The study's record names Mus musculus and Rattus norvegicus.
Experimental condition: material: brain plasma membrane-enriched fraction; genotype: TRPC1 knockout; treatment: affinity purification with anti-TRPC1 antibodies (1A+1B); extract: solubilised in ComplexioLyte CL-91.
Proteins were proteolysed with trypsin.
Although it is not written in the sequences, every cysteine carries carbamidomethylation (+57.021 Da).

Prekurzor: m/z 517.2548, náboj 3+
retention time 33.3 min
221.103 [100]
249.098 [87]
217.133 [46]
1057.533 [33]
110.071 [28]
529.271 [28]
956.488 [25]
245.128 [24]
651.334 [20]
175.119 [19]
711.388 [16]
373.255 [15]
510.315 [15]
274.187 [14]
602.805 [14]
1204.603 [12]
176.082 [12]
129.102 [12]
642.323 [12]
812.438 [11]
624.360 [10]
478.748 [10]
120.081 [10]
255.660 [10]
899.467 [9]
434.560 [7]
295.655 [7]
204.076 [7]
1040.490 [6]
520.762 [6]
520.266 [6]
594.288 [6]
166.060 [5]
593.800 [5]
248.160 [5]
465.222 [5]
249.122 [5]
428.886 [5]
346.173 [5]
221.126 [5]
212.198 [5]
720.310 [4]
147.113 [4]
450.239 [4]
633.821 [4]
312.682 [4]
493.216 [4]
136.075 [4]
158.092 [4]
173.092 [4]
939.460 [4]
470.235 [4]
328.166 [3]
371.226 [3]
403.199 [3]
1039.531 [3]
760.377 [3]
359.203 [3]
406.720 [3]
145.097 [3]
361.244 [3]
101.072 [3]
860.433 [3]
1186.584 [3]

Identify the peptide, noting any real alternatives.
[Gln->pyro-Glu]-QHPFTGSTSNHVVR (99%)

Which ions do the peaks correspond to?
101.072: Imm-Q; 110.071: Imm-H; 120.081: Imm-F; 158.092: y_1-17; 175.119: y_1; 217.133: internal PF-28; 221.103: a_2; 221.126: internal FT-28; 245.128: internal PF; 249.098: b_2; 249.122: internal FT; 255.660: y_4^2+; 274.187: y_2; 312.682: y_5^2+; 328.166: internal PFT-18; 346.173: internal PFT; 373.255: y_3; 403.199: internal PFTG; 406.720: y_7^2+; 434.560: y_12^3+; 450.239: y_8^2+; 465.222: a_4; 470.235: y_9-17^2+; 478.748: y_9^2+; 493.216: b_4; 510.315: y_4; 520.266: y_10-18^2+; 520.762: y_10-17^2+; 529.271: y_10^2+; 593.800: y_11-18^2+; 602.805: y_11^2+; 624.360: y_5; 642.323: y_12-18^2+; 651.334: y_12^2+; 711.388: y_6; 720.310: b_7-18; 812.438: y_7; 899.467: y_8; 939.460: y_9-17; 956.488: y_9; 1039.531: y_10-18; 1057.533: y_10; 1186.584: y_11-18; 1204.603: y_11